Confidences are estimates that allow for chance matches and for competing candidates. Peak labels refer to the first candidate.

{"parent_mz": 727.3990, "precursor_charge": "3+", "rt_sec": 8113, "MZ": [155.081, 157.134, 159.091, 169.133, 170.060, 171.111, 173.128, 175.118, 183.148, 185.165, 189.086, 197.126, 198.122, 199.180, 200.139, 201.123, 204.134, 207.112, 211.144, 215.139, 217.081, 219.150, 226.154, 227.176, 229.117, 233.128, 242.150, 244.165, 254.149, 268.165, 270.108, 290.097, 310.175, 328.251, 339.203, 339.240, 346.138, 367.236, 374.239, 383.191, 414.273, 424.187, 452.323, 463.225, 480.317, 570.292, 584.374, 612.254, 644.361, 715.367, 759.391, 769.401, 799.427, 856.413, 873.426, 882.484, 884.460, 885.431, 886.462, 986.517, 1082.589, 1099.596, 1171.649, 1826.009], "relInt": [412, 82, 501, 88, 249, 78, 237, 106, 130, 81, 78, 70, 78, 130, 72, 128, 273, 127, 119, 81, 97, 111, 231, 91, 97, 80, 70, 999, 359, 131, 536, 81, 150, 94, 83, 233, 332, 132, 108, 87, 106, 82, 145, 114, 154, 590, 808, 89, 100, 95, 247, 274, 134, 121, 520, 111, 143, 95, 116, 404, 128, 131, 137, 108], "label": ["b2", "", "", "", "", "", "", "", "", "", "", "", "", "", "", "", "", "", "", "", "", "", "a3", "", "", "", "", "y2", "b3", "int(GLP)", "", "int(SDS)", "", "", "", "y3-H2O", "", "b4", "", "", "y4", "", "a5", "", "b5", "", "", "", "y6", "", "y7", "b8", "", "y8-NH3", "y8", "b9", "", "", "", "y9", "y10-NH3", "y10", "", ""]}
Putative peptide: GPVLLSDSIQALLNDETGLPK
Chance of being right: 99%
Alternatives: -
Formula: C96H162N24O33 | Matched intensity: 41% | Cleavages seen: 13 of 20 | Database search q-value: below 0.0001 | Source protein: Diphosphomevalonate decarboxylase (LOC100800990, I1NFB9) | Protein positions: 401-421 | Neutral mass: 2179.175 Da | Stretches of unproven order: G1-P2, S6-S8, Q10-A11, E16-T17, G18-L19, P20-K21

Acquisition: Species: Glycine max. Experimental condition: material: leaf; setting: growth chamber, vermiculite; time: 28 days after planting. Enzyme: trypsin. Analysis was carried out on Q Exactive HF.